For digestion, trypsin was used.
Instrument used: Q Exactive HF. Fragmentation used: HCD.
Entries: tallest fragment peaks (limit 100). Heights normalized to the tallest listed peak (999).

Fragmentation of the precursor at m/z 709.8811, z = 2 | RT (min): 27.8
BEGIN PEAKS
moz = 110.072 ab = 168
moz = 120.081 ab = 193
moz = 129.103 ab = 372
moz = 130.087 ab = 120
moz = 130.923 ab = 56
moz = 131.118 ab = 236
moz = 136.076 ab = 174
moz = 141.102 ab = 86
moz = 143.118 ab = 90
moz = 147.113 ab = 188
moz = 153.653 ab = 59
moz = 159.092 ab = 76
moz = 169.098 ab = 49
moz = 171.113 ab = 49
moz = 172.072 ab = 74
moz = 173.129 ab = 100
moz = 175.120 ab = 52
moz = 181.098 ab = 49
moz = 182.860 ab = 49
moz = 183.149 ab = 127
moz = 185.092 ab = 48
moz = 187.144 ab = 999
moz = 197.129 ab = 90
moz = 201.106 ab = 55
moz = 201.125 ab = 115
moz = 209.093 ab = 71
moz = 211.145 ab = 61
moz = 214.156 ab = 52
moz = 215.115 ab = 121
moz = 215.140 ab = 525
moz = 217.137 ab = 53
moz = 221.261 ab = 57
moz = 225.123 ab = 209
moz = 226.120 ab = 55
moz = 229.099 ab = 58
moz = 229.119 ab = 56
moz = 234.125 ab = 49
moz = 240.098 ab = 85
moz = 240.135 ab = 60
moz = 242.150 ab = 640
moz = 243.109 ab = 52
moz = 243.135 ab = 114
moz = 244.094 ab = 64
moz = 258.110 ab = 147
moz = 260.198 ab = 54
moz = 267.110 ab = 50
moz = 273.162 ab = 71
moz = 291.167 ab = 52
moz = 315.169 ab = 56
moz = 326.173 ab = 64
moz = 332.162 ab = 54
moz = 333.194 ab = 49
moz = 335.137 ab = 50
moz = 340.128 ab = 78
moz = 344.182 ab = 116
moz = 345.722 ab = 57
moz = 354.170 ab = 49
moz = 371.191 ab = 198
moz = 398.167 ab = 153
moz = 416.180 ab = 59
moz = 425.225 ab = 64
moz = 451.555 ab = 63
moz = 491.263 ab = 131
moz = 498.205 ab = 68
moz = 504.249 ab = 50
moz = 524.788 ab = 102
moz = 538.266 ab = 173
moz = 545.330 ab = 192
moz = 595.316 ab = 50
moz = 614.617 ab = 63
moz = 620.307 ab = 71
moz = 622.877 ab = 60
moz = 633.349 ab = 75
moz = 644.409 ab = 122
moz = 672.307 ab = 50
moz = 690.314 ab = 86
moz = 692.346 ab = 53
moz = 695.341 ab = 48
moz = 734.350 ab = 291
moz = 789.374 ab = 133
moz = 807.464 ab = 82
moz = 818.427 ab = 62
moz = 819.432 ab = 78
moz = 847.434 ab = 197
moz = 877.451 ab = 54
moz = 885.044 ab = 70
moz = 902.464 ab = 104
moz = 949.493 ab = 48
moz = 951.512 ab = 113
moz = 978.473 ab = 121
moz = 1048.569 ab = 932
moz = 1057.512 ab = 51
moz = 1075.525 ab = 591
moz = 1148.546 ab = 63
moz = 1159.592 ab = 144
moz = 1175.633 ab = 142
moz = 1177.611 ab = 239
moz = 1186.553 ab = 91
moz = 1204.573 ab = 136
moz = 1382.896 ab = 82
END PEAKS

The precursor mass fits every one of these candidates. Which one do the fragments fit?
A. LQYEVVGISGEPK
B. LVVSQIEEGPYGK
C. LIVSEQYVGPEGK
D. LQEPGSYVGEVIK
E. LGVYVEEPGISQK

LQEPGSYVGEVIK (D). Matched b and y ions: 4 for A, 1 for B, 2 for C, 10 for D and 2 for E.

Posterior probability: 99%
Assigned peaks: y1-18 = 129.10 | y1-17 = 130.09 | Imm-Y = 136.08 | y1 = 147.11 | a2 = 214.16 | b2-17 = 225.12 | b2 = 242.15 | y2 = 260.20 | b3-17 = 354.17 | b3 = 371.19 | int(PGSYV) = 504.25 | y10(2+) = 524.79 | y5 = 545.33 | y7 = 807.46 | y9 = 951.51 | y10 = 1048.57 | y11-18 = 1159.59 | y11 = 1177.61